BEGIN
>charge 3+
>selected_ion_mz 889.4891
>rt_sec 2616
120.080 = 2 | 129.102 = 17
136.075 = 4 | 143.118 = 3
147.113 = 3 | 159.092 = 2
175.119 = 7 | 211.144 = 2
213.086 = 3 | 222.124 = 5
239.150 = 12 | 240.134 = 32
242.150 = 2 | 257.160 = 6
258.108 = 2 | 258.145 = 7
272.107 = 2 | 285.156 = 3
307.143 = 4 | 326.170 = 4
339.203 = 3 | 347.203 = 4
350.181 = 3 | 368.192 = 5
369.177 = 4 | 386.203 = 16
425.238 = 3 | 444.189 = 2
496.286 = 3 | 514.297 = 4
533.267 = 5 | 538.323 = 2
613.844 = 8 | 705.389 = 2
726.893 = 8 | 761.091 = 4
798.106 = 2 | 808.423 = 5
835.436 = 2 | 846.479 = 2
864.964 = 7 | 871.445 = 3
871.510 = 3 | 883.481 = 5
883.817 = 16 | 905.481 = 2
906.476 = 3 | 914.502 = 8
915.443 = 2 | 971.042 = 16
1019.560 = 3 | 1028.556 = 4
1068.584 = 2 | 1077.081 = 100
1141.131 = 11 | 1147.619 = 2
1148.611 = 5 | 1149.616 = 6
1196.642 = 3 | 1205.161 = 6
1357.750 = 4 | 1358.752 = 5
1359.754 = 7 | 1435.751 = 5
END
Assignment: EKQKPDIVLYPEPVRVLEGETAR
Conf.: 99%
Alternative assignments: none
Mods: none
Theoretical neutral mass: 2665.4439 Da
Backbone bonds with an ion: 14 of 22
Protein: Titin (TTN, Q8WZ42)
Taxon: Homo sapiens
Stretches of unproven order: P11-E12, P13-E18, G19-E20, T21-A22
Ion assignments:
* 175.119 = y1
* 347.203 = y3
* 533.267 = y5
* 613.844 = y11^2
* 726.893 = y13^2
* 808.423 = y14^2
* 864.964 = y15^2
* 914.502 = y16^2
* 971.042 = y17^2
* 1028.556 = y18^2
* 1077.081 = y19^2
* 1141.131 = y20^2
* 761.091 = y20^3
* 1205.161 = y21^2
* 846.479 = y22^3
* 258.145 = b2
* 386.203 = b3
* 514.297 = b4
* 1435.751 = y13-17
* 1196.642 = y21-17^2
* 240.134 = b2-18
* 368.192 = b3-18
* 369.177 = b3-17
* 496.286 = b4-18
* 883.481 = precursor-18^3
* 883.817 = precursor-17^3
* 213.086 = internal PD
* 257.160 = internal KQ
* 326.170 = internal PDI
* 425.238 = internal PDIV
* 538.323 = internal PDIVL
* 136.075 = imm. Y

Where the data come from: The biological material was derived from Homo sapiens. Sample conditions: clinical group: histologically normal; time: fetal; material: heart; extract: basic reversed-phase peptide fractionation; method: basic reversed-phase fractionation, LTQ Orbitrap Elite; fraction: 04. Peptides were produced with trypsin as the protease. Frag. method: HCD.